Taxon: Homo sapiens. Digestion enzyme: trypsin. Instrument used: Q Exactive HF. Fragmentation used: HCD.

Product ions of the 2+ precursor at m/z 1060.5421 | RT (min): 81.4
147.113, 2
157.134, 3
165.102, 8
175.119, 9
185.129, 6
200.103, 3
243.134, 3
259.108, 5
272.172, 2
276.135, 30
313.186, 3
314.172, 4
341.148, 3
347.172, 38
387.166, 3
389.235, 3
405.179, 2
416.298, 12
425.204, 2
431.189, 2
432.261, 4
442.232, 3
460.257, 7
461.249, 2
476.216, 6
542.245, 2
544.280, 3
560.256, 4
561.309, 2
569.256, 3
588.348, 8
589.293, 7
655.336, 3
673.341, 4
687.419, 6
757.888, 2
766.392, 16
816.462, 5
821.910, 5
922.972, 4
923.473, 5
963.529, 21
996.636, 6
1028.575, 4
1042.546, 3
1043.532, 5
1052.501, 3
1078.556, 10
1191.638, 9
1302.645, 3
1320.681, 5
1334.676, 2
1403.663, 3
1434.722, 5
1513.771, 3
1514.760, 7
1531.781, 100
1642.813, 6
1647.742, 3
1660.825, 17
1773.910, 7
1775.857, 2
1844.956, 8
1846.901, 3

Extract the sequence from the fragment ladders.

The precursor has m/z 1060.5421 and charge 2+, which gives a neutral mass of 2119.070 Da.

y ladder, starting at 19.018 for water plus a proton, read from the C-terminus:
y1 175.119: +156.101 = R
y3 416.298: +241.179 = possibly K + L/I (order not shown)
y5 588.348: +172.050 = possibly D + G (order not shown)
y6 687.419: +99.071 = V
y7 816.462: +129.043 = E
y8 963.529: +147.067 = F
y9 1078.556: +115.027 = D
y10 1191.638: +113.082 = L/I
y11 1320.681: +129.043 = E
y12 1434.722: +114.041 = N
y13 1531.781: +97.059 = P
y14 1660.825: +129.044 = E
y15 1773.910: +113.085 = L/I
y16 1844.956: +71.046 = A
MH+ minus the last y ion: 275.12 = possibly F + Q, or K + M(+15.99) (order not shown)

Beginning at a proton (1.007), read the b ions from the N-terminus:
b2 276.135: +275.128 = possibly F + Q, or K + M(+15.99) (order not shown)
b3 347.172: +71.037 = A
b4 460.257: +113.085 = L/I

Partial sequence: [gap 275.128]ALEPNELDFEV[gap 172.050][gap 241.179]R. I and L are not distinguished.

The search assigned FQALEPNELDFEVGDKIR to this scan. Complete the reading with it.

Gap 275.128 -> FQ (275.127)
Gap 172.050 -> GD (172.048)
Gap 241.179 -> KI (241.179)
Peptide mass: 2119.059 Da (calculated).

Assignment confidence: confident
Fragment assignments: 175.119 [y1+], 416.298 [y3+], 588.348 [y5+], 687.419 [y6+], 816.462 [y7+], 963.529 [y8+], 1078.556 [y9+], 1191.638 [y10+], 1320.681 [y11+], 1434.722 [y12+], 1531.781 [y13+], 766.392 [y13++], 1660.825 [y14+], 1773.910 [y15+], 1844.956 [y16+], 922.972 [y16++], 276.135 [b2+], 347.172 [b3+], 460.257 [b4+], 1513.771 [y13-H2O+], 1514.760 [y13-NH3+], 1642.813 [y14-H2O+], 821.910 [y14-H2O++], 259.108 [b2-NH3+], 432.261 [a4+], 157.134 [AL-CO internal], 185.129 [AL internal], 200.103 [QA internal], 243.134 [LE internal], 313.186 [QAL internal], 314.172 [ALE internal], 341.148 [EPN internal], 442.232 [QALE internal], 569.256 [PNELD internal], 923.473 [y16++ iso1]